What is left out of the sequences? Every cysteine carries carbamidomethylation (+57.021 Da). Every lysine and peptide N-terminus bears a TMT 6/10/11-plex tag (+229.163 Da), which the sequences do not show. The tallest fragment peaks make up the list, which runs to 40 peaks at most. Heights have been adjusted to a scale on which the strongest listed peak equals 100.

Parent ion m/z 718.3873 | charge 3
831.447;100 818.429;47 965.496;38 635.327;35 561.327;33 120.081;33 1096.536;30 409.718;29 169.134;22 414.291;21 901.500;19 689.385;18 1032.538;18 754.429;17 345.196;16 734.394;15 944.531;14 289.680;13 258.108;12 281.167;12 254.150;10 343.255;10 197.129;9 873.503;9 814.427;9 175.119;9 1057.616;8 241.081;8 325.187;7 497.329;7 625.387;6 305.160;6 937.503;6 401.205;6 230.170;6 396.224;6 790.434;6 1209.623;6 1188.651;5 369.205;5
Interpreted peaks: {"y1": 175.119, "y6": 635.327, "y7": 734.394, "y8": 831.447, "y9": 944.531, "y10": 1057.616, "y11": 1188.651, "b1": 343.255, "b2": 414.291, "b3": 561.327, "b4": 689.385, "b5": 818.429, "b6": 965.496, "b7": 1096.536, "b8": 1209.623, "y2-NH3": 305.160, "y8-NH3": 814.427, "b3-CH4SO": 497.329, "b4-CH4SO": 625.387, "b5-CH4SO": 754.429, "b6-CH4SO": 901.500, "b7-CH4SO": 1032.538, "a5": 790.434, "a6": 937.503, "internal PV-CO": 169.134, "internal PV": 197.129, "internal PVG": 254.150, "internal QE": 258.108, "internal PVGA": 325.187, "internal PVGAA": 396.224, "immonium F": 120.081, "intact tag": 230.170}
Peptide call: LAM[+15.9949]QEFMILPVGAANFR 99%
Mods: oxidation on M3
Theoretical neutral mass: 2152.1376 Da
Matched intensity: 86%
Taxon: Homo sapiens
Observed mass: 2152.140 Da
Order taken from the database: G12-F16

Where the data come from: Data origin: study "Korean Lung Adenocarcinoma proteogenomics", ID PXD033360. The sample derives from Homo sapiens. Sample conditions: material: lung tissue; clinical group: never-smoker lung adenocarcinoma without EGFR or ALK alteration; extract: tryptic peptides, high-pH reversed-phase fraction, global proteome; fraction: 1. The proteins underwent trypsin digestion. MS2 spectra: HCD, acquired on Q Exactive.